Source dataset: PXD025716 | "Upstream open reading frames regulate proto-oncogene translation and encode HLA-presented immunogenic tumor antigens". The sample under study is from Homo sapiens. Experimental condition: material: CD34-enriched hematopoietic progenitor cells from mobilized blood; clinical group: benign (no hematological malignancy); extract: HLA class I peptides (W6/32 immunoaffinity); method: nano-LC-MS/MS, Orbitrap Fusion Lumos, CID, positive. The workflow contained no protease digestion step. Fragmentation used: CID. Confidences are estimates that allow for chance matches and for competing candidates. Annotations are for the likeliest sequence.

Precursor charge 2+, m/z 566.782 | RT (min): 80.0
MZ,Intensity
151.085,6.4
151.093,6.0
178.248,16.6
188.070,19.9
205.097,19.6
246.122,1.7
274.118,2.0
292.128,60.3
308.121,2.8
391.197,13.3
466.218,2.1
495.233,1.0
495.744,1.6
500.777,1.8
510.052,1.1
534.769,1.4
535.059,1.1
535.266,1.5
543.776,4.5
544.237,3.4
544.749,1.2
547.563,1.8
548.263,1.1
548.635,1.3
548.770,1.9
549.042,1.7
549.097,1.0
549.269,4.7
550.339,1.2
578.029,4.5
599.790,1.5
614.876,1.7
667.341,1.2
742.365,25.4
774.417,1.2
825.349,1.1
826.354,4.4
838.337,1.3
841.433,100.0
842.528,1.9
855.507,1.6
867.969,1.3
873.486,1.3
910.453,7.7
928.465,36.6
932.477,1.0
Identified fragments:
205.097,y1
292.128,y2
391.197,y3
667.341,y5
495.744,y7(2+)
466.218,b4
742.365,b6
841.433,b7
928.465,b8
274.118,y2-18
910.453,b8-18
Match: AAWHYLVSW (near certain, 99%)
Modified residues: none
Theoretical neutral mass: 1131.5502 Da
Matched intensity: 71%
Backbone bonds with an ion: 5 of 8
Protein's organism: Homo sapiens